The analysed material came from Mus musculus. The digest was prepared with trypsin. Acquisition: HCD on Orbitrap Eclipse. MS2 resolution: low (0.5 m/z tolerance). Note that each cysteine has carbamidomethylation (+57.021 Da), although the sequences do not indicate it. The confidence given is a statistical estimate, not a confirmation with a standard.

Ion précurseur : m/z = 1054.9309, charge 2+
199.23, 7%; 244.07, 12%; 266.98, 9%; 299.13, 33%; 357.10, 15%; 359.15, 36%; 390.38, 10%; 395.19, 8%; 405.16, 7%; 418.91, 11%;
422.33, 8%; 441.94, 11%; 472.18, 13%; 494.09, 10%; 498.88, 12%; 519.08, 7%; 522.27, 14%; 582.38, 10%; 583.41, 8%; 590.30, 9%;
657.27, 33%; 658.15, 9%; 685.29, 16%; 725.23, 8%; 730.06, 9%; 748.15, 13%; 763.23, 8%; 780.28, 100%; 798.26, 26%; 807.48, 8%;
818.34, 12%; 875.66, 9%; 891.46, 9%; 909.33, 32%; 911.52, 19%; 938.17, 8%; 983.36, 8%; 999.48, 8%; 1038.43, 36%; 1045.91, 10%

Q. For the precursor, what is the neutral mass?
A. It is 2107.847 Da, since (m/z − 1.00728) × 2 gives that value.

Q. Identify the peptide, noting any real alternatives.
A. YYDGWLICEEPTCCSR
Estimated probability: 99%
Alternative assignments: -

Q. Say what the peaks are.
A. 422.33 [y3 +CSR], 582.38 [y4 +C], 780.28 [y6 +PT], 909.33 [y7 +E], 1038.43 [y8 +E], 441.94 [b3 +YYD], 685.29 [b5 +GW], 798.26 [b6 +L], 911.52 [b7 +I], 244.07 [y2-H2O], 405.16 [y3-NH3], 763.23 [y6-NH3], 299.13 [a2], 657.27 [a5], 1045.91 [precursor-H2O++]

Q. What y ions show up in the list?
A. y3, y4, y6, y7 and y8.

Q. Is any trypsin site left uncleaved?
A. Missed cleavages: none.

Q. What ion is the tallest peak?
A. You are looking at y6 at m/z 780.28, which corresponds to the last 6 residues (PTCCSR), charge 1+.